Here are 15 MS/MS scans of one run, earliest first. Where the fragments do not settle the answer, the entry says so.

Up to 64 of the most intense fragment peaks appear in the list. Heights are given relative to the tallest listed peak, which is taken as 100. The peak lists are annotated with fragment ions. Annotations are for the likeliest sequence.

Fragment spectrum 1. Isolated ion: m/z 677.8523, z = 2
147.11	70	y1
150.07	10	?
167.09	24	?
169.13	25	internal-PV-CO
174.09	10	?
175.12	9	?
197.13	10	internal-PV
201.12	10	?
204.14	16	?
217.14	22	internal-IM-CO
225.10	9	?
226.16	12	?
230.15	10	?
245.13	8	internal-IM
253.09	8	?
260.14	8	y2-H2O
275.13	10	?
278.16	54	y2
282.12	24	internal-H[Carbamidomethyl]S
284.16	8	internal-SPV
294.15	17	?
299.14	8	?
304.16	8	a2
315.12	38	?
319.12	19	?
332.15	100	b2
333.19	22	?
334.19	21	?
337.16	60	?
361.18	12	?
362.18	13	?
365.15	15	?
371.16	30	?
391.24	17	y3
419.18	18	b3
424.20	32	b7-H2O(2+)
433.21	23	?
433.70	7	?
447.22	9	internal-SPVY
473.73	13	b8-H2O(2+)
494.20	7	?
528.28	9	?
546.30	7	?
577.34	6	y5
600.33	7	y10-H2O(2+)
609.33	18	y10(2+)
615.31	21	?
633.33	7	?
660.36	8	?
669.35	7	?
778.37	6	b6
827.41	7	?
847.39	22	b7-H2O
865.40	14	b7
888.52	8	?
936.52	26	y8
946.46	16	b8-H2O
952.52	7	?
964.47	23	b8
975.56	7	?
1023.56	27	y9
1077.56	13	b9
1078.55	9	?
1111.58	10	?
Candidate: HH[Carbamidomethyl]SPVYSVIMK (fair, 70%); or H[Carbamidomethyl]HSPVYSVIMK (speculative, 5%); or something else (speculative, 25%)
The peaks do not settle the modification site.

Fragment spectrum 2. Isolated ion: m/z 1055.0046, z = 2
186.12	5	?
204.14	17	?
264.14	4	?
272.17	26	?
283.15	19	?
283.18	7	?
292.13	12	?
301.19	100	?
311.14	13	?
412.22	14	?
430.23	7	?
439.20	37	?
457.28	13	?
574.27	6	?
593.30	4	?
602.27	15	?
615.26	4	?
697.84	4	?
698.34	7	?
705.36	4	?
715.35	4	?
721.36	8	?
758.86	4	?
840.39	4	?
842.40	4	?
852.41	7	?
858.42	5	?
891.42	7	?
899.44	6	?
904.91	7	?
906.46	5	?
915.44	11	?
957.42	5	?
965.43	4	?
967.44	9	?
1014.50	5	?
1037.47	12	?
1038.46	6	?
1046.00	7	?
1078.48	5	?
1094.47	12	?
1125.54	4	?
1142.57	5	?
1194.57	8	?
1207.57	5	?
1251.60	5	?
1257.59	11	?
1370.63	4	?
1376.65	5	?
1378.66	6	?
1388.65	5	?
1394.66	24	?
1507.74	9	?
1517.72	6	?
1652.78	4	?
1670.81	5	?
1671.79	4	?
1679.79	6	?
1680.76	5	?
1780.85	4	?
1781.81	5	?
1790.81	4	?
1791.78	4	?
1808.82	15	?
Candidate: no peptide assigned

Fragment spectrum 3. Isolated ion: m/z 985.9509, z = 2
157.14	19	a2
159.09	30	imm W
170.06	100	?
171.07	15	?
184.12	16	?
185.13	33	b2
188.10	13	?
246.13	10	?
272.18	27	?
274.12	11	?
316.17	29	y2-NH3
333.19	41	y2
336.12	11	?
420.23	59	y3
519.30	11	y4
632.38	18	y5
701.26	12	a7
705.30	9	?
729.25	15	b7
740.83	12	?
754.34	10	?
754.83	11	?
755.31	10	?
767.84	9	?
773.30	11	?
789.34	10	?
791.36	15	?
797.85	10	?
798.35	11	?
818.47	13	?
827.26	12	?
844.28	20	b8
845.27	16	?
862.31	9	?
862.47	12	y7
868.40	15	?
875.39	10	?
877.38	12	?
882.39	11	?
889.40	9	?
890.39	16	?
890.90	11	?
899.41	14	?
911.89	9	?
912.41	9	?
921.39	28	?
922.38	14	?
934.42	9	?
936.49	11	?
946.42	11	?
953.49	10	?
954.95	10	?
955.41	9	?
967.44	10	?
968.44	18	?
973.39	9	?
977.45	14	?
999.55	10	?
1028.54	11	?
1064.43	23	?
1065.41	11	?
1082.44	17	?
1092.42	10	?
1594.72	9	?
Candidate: IAYGDGVDKHTELVSWK with an iron(III) ion in place of three protons (+52.911 Da) (unlocalised) (good, 90%)

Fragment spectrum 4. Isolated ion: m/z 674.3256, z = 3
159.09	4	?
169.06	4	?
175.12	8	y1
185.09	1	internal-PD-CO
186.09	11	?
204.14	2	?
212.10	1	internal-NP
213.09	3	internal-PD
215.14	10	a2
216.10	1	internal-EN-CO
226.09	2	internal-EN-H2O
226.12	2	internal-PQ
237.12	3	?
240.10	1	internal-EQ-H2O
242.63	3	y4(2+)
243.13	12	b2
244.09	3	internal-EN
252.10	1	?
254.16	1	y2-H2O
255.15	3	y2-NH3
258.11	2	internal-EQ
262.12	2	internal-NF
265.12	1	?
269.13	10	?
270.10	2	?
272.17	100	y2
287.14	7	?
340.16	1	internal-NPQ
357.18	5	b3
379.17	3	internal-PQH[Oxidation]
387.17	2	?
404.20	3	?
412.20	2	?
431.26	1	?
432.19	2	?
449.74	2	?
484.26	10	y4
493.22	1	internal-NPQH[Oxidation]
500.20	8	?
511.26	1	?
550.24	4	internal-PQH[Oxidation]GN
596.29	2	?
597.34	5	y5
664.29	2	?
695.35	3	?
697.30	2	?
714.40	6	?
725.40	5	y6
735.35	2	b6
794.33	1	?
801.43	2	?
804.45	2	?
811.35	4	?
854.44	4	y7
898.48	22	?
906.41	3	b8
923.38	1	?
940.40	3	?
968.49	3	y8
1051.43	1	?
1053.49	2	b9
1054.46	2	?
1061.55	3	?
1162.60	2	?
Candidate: LENPQH[Oxidation]GNFNEQLPDPR (tentative, 50%); or LENP[Oxidation]QHGNFNEQLPDPR (speculative, 25%); or something else (speculative, 25%)
The peaks do not settle the modification site.

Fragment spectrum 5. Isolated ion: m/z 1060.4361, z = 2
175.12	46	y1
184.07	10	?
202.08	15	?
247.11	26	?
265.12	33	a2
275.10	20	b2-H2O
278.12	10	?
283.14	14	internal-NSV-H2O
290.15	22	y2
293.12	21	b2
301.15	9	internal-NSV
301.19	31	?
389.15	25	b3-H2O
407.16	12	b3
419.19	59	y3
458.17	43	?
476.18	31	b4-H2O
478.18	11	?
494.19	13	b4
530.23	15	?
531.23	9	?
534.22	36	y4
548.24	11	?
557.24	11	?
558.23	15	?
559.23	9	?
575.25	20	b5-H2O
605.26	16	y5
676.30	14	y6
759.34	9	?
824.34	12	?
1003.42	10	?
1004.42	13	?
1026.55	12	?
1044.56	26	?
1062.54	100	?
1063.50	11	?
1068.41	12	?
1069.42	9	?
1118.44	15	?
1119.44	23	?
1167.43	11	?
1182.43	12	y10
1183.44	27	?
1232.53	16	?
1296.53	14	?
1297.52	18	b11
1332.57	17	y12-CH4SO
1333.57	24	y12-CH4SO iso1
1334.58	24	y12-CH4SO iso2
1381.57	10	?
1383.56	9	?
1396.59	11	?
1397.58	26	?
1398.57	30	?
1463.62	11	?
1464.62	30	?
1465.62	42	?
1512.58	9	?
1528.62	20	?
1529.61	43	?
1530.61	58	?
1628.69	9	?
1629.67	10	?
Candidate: EYNSVMTLDEDM[Oxidation]AAN[Deamidated]EDR (good, 95%)

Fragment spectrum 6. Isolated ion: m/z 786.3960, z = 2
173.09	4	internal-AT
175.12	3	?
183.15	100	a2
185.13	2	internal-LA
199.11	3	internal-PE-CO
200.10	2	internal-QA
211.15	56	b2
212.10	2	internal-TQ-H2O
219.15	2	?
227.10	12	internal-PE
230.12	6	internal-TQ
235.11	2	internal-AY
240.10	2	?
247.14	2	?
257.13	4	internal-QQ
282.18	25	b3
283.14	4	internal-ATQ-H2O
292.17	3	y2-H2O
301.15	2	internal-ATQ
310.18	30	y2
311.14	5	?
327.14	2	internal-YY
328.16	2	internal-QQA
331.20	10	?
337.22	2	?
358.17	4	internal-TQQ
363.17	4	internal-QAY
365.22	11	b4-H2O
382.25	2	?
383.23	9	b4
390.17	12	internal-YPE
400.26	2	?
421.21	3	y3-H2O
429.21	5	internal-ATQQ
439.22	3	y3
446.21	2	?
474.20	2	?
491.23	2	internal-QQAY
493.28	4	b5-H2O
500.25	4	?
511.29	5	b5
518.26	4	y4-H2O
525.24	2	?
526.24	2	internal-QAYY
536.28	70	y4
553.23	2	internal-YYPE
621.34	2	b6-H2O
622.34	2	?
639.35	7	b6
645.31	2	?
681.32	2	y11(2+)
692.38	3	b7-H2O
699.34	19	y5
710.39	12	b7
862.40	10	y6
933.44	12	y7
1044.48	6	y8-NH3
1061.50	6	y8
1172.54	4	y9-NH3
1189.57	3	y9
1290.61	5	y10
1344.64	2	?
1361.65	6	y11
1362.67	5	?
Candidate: [Delta:H(2)C(2)]-ALATQQAYYPEYK (good, 90%)

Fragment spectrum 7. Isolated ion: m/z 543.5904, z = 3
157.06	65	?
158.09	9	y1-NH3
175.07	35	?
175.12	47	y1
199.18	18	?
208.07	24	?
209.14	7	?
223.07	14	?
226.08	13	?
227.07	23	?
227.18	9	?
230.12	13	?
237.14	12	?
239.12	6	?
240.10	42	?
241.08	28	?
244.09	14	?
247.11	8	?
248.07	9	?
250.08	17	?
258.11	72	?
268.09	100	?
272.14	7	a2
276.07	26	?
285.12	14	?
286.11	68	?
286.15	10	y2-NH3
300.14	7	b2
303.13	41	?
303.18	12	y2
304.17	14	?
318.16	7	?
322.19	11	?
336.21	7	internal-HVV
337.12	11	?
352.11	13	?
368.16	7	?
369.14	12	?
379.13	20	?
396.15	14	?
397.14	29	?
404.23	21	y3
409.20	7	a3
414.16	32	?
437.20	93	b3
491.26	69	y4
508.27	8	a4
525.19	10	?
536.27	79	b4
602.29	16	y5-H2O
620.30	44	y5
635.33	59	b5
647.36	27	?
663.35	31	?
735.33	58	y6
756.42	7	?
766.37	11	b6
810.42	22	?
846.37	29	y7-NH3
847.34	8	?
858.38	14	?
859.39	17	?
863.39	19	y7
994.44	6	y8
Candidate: [Delta:H(2)C(2)]-SWHVVMQDESTQR (good, 90%)

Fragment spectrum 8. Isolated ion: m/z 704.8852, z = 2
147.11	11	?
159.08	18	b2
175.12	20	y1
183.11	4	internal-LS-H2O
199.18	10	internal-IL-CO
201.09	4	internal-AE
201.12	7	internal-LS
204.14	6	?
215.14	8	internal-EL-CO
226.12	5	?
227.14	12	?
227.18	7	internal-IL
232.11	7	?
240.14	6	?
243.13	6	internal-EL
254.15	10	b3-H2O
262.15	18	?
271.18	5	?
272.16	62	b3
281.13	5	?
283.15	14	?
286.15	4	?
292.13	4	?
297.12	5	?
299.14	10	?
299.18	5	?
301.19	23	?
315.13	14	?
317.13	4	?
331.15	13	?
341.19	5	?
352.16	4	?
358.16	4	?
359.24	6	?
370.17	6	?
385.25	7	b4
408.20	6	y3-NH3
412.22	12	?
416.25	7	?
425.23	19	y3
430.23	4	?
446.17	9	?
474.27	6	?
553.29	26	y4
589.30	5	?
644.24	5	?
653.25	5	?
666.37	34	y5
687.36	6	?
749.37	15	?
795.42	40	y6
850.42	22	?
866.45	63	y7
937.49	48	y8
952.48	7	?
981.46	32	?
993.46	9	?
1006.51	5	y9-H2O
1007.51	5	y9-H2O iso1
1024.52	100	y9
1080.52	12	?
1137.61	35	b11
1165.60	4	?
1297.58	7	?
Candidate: SAILSAAELQH[Oxidation]PR (tentative, 50%); or SAILSAAELQHP[Oxidation]R (speculative, 25%); or something else (speculative, 25%)
The peaks do not settle the modification site.

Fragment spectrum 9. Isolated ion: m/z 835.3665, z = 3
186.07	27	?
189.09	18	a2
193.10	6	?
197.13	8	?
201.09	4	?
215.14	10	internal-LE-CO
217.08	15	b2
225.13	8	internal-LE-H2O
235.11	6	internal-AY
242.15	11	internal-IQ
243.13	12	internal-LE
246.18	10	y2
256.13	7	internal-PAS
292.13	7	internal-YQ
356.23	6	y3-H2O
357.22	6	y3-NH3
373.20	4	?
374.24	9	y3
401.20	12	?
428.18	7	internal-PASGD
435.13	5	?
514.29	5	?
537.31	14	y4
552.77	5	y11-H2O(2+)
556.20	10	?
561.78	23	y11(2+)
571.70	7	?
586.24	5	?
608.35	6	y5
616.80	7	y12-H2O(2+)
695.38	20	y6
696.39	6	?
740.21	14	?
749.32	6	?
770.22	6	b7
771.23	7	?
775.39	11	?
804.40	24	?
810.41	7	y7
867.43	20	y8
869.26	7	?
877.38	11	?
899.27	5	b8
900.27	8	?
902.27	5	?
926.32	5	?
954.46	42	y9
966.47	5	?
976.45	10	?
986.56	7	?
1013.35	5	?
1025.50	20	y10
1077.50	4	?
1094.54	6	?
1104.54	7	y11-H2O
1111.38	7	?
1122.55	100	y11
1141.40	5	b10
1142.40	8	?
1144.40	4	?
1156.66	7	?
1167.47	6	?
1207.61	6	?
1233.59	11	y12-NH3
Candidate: SESGQDLEIEIQPASGDSAYQVK with an iron(III) ion in place of three protons (+52.911 Da); the site is not settled (good, 90%)

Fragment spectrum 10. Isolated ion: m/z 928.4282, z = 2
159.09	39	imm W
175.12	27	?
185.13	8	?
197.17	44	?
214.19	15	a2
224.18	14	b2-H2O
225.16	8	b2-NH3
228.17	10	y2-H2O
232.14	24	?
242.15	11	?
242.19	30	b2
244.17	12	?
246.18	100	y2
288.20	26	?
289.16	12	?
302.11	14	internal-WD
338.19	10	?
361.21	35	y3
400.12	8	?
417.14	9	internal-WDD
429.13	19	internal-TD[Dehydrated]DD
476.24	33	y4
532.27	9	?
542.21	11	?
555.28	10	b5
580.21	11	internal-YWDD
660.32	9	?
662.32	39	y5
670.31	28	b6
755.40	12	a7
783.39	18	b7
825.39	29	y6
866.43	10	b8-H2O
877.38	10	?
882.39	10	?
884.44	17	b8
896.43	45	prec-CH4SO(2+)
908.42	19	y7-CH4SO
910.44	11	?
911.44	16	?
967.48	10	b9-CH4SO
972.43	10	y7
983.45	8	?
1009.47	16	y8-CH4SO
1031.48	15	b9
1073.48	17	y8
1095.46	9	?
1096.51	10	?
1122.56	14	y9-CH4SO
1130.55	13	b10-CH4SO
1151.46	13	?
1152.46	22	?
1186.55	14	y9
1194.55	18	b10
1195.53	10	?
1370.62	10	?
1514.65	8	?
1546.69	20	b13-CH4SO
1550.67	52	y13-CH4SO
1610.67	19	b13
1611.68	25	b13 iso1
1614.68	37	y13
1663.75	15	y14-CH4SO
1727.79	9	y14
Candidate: KITD[Dehydrated]DDLTM[Oxidation]YWDDVK (speculative, 30%); or KITDD[Dehydrated]DLTM[Oxidation]YWDDVK (speculative, 25%); or KIT[Dehydrated]DDDLTM[Oxidation]YWDDVK (speculative, 20%); or KITDDD[Dehydrated]LTM[Oxidation]YWDDVK (speculative, 10%)
The peaks do not settle the modification site.

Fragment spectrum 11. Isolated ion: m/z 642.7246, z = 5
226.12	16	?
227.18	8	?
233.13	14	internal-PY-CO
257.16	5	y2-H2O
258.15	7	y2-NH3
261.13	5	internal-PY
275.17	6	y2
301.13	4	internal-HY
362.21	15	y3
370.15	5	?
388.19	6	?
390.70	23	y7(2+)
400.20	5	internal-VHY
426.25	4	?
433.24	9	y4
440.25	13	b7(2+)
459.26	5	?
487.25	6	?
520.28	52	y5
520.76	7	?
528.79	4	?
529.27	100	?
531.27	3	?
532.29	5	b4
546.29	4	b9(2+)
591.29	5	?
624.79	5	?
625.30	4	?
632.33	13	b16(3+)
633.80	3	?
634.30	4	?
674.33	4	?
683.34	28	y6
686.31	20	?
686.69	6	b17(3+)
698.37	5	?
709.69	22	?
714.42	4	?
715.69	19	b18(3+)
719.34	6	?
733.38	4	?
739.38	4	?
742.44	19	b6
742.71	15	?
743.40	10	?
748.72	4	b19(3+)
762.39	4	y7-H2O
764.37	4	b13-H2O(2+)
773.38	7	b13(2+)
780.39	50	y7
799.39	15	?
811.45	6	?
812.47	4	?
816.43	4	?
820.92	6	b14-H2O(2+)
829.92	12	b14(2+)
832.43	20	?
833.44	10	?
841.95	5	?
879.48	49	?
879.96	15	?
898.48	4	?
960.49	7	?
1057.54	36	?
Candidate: FRVEPLHPDQD[Dehydrated]QTLVHYSVWPYSASQK (tentative, 50%); or FRVEPLHPDQDQT[Dehydrated]LVHYSVWPYSASQK (speculative, 35%); or FRVEPLHPD[Dehydrated]QDQTLVHYSVWPYSASQK (speculative, 5%); or something else (speculative, 10%)
The peaks do not settle the modification site.

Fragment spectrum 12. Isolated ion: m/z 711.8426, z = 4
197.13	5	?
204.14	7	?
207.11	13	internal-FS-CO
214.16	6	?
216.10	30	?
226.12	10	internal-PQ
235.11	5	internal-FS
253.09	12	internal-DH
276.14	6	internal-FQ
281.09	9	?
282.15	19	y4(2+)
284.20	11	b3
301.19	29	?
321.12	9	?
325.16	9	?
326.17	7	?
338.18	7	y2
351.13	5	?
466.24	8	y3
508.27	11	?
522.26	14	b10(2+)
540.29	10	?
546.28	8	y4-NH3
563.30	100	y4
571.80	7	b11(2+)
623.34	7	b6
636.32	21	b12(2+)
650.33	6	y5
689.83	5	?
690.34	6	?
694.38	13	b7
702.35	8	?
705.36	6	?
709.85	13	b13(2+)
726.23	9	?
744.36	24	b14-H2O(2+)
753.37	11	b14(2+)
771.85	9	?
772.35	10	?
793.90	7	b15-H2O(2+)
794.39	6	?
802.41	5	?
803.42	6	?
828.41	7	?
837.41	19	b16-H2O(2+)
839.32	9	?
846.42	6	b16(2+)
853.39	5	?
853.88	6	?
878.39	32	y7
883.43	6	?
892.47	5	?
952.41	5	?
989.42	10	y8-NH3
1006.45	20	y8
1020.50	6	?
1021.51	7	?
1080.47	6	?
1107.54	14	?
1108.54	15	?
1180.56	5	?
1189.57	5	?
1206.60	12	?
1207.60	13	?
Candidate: AIVMAHAPDHVEFSVSFQD[Dehydrated]MSPQYR (good, 85%); or something else (speculative, 15%)

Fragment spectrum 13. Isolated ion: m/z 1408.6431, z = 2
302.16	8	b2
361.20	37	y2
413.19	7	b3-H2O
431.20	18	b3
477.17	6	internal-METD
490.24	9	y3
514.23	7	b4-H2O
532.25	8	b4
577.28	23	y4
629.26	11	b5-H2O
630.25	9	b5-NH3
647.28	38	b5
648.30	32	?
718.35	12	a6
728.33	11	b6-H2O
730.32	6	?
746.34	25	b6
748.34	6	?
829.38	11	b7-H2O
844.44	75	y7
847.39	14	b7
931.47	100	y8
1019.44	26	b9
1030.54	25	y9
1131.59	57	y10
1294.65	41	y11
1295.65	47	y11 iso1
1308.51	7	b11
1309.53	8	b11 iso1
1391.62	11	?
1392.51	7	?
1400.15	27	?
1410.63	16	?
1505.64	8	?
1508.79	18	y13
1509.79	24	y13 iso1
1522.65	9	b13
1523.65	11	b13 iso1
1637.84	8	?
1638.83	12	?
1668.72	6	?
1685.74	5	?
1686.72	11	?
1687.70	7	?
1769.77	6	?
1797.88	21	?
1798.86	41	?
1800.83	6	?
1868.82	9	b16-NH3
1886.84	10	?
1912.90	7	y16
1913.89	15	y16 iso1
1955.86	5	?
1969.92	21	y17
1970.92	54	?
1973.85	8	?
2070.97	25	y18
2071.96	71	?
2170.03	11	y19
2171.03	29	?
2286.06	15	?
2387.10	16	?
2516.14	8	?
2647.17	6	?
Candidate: [Acetyl]-KMETDVTGDC[Carbamidomethyl]ETLYTVSPVASEWR (good, 90%)

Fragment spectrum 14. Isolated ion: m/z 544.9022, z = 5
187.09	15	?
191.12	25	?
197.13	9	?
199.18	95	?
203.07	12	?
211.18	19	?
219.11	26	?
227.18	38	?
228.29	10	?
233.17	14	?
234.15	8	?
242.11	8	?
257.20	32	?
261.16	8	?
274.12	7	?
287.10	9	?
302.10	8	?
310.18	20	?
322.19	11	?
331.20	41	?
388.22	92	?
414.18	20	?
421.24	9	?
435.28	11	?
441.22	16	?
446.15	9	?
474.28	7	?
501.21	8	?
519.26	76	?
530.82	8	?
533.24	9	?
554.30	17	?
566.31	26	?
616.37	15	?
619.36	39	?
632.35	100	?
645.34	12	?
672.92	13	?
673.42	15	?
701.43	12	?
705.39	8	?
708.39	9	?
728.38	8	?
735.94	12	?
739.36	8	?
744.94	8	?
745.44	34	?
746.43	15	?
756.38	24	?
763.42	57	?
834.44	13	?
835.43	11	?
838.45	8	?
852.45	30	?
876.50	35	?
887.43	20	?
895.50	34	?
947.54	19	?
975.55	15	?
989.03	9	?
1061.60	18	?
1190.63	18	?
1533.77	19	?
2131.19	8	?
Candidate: unassigned

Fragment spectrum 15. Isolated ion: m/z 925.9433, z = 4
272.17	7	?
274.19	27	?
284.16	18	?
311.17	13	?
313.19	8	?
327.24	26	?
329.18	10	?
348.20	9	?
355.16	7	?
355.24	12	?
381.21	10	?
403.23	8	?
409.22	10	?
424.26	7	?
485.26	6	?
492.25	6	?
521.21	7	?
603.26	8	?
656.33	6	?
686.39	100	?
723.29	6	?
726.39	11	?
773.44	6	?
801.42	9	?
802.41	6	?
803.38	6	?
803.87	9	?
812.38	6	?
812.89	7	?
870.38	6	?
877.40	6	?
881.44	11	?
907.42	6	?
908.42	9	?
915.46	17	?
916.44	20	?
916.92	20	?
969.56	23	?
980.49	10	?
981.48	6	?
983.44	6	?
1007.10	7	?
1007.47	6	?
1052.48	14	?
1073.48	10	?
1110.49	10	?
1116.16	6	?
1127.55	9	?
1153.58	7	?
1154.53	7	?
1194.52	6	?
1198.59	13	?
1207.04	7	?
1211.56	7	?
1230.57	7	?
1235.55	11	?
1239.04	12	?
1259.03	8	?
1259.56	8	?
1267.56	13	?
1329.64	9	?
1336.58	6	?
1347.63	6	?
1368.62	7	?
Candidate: not identified

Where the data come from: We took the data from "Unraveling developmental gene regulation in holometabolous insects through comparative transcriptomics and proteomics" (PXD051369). The material is from Bombyx mori. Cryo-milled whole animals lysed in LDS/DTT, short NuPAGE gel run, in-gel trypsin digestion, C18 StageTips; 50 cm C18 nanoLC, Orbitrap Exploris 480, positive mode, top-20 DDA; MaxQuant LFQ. Recorded for this sample: material: whole animal; time: egg, freshly laid (white); stage: egg. Protein cleavage by trypsin. MS/MS on Orbitrap Exploris 480, fragmentation by HCD.